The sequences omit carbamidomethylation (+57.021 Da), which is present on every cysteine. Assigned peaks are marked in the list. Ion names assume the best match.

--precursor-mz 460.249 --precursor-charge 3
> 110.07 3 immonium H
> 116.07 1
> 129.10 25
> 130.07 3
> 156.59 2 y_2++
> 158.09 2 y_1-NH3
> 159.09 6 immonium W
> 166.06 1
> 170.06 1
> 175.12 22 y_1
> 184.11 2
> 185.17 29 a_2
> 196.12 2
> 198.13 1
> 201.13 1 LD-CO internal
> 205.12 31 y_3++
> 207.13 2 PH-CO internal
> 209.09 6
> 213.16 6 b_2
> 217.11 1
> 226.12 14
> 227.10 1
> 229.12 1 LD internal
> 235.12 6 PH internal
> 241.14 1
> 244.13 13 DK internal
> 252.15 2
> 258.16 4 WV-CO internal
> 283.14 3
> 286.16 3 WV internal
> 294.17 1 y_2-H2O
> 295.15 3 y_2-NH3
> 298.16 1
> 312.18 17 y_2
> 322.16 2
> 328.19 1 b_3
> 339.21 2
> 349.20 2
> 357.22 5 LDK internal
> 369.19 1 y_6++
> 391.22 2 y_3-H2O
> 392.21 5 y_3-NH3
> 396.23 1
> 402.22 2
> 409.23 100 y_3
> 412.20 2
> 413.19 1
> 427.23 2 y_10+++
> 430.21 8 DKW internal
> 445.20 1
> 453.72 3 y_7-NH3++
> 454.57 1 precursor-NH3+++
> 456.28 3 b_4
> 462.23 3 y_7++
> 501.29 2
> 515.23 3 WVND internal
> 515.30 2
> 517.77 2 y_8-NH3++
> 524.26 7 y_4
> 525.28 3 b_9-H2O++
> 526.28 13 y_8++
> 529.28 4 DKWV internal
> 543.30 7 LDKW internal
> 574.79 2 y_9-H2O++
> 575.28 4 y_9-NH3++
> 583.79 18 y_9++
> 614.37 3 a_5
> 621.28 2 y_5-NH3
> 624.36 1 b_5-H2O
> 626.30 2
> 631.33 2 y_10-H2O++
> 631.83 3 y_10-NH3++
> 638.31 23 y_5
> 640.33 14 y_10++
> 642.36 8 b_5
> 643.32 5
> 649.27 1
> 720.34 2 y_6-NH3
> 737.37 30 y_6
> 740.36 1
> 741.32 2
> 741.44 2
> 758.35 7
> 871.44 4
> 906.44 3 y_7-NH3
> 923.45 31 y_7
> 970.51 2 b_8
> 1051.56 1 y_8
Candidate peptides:
* VLDKWVNDPHR, 99%
Bond coverage: 10 of 10
Protein match: Golgi phosphoprotein 3 (GOLPH3, Q9H4A6)
Organism: Homo sapiens
Order not shown by the fragments: none

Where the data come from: The sample analysed here came from Homo sapiens. Tandem mass spectra were obtained by HCD.